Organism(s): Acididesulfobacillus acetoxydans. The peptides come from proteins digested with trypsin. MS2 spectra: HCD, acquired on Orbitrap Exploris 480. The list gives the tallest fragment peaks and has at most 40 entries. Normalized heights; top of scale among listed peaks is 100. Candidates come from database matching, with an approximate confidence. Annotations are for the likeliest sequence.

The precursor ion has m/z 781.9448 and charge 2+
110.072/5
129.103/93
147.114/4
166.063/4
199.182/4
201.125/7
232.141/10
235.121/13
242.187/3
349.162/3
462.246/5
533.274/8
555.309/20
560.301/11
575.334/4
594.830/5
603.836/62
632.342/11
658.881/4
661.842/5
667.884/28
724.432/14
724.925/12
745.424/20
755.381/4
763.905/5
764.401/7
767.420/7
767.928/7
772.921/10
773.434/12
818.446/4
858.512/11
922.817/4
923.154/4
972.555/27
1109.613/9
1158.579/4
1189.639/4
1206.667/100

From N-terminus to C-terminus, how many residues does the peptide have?
14 residues in total.

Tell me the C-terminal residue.
R, arginine.

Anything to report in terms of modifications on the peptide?
None to report.

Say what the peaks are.
y2 = 232.141 | y5 = 533.274 | y6 = 632.342 | y7 = 745.424 | y8 = 858.512 | y9 = 972.555 | y10 = 1109.613 | y10 2+ = 555.309 | y11 = 1206.667 | y11 2+ = 603.836 | y12 2+ = 667.884 | y13 2+ = 724.432 | b7 = 818.446 | y11-NH3 = 1189.639 | y11-H2O 2+ = 594.830 | y12-H2O 2+ = 658.881 | a2 = 201.125 | prec-NH3 2+ = 773.434 | PH internal = 235.121 | IK internal = 242.187 | PHN internal = 349.162 | PHNI internal = 462.246 | PHNIL internal = 575.334 | imm. H = 110.072

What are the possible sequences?
DIKPHNILVTAEGR - confident

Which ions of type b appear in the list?
b7.

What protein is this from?
non-specific serine/threonine protein kinase (DEACI_0839, A0A8S0WHJ5), residues 132 to 145.

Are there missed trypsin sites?
There are none.

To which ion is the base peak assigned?
m/z 1206.667 corresponds to y11, i.e. the last 11 residues (PHNILVTAEGR), charge 1+.